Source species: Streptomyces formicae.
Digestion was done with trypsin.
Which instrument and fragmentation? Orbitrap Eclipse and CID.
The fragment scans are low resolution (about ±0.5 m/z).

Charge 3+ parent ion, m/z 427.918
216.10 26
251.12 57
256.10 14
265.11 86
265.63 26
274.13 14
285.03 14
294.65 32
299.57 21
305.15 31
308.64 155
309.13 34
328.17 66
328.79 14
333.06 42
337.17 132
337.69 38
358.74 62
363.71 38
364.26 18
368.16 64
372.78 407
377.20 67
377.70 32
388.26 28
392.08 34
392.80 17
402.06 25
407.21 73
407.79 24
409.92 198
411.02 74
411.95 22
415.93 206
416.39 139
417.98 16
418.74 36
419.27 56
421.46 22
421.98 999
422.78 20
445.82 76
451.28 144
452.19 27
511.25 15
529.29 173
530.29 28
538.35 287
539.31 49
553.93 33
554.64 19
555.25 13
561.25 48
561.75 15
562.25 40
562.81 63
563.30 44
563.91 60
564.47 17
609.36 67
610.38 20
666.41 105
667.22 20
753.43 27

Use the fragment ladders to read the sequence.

Given a precursor m/z of 427.918 and a charge of 3+, the neutral mass equals 1280.732 Da.

From a start of water plus a proton (19.018), the y ions read from the C-terminal end:
y1 451.28: +432.26 = K(+304.21)
y2 538.35: +87.07 = S
y3 609.36: +71.01 = A
y4 666.41: +57.05 = G
y5 753.43: +87.02 = S
From: last y ion; to: whole peptide (MH+); difference: 528.31 = maybe H + S, after taking off the terminal +304.21; order not shown

So far the sequence reads [528.31 Da]SGASK[+304.2071], with masses in place of the unread parts.

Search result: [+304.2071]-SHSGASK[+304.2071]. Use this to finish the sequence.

528.31 = [+304.2071]-SH (calculated 528.298)
The whole peptide comes to 1280.733 Da, against 1280.732 measured.

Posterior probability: 99%
Explained peaks:
b2++: 265.11
b3++: 308.64
b4++: 337.17
b5++: 372.78
y5++: 377.20
b6++: 416.39
p-H2O+++: 421.98
y6++: 445.82
y1+: 451.28
y1+ 13C: 452.19
b2+: 529.29
b2+ 13C: 530.29
y2+: 538.35
y2+ 13C: 539.31
y3+: 609.36
y3+ 13C: 610.38
y4+: 666.41
y4+ 13C: 667.22
y5+: 753.43